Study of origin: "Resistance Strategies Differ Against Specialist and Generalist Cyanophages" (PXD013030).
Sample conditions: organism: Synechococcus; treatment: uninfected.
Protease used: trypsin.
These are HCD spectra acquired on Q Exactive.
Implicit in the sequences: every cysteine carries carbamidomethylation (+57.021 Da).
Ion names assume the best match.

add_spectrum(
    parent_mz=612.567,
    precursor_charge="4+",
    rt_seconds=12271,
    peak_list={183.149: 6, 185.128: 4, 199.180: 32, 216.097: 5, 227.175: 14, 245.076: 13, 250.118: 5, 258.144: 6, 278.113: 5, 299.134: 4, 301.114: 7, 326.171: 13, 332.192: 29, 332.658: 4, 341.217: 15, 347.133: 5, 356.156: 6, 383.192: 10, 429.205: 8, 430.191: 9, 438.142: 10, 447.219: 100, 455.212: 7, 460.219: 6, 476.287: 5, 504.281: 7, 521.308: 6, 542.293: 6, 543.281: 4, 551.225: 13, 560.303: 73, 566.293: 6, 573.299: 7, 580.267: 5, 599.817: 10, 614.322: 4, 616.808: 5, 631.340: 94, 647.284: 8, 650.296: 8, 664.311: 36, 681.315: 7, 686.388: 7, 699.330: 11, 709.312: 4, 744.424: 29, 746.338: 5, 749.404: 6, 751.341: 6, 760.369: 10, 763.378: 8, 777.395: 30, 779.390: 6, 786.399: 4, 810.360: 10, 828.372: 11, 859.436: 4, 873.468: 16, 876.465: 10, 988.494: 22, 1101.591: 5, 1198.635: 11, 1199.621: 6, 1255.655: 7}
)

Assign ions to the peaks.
{"332.192": "y3+ +GQK", "447.219": "y4+ +N[Deamidated]", "560.303": "y5+ +I", "631.340": "y6+ +A", "744.424": "y7+ +L", "873.468": "y8+ +E", "988.494": "y9+ +D", "1198.635": "y11+ +PL", "599.817": "y11++", "1255.655": "y12+ +G", "786.399": "y16++", "227.175": "b2+ +LI", "341.217": "b3+ +N", "504.281": "b4+ +Y", "664.311": "b5+ +C", "777.395": "b6+ +L", "876.465": "b7+ +V", "258.144": "y2-NH3+", "429.205": "y4-H2O+", "430.191": "y4-NH3+", "543.281": "y5-NH3+", "542.293": "y10-H2O++", "647.284": "b5-NH3+", "760.369": "b6-NH3+", "859.436": "b7-NH3+", "199.180": "a2+", "476.287": "a4+", "749.404": "a6+", "185.128": "internal LA", "216.097": "internal TGG", "245.076": "internal DE", "250.118": "internal NY-CO", "278.113": "internal NY", "301.114": "internal N[Deamidated]GQ", "326.171": "internal PLD", "383.192": "internal GPLD", "438.142": "internal NYC", "455.212": "internal PLDE", "551.225": "internal INYC"}

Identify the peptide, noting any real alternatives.
LINYCLVTGGTGPLDELAIN[Deamidated]GQK (0.98)

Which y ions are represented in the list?
y3, y4, y5, y6, y7, y8, y9, y11, y12 and y16.

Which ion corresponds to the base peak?
The ion observed at m/z 447.219 is y4+. It represents the last 4 residues (NGQK), charge 1+.

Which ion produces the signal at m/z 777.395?
m/z 777.395 is identified as b6+, representing the first 6 residues (LINYCL), charge 1+.

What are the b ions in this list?
b2, b3, b4, b5, b6 and b7.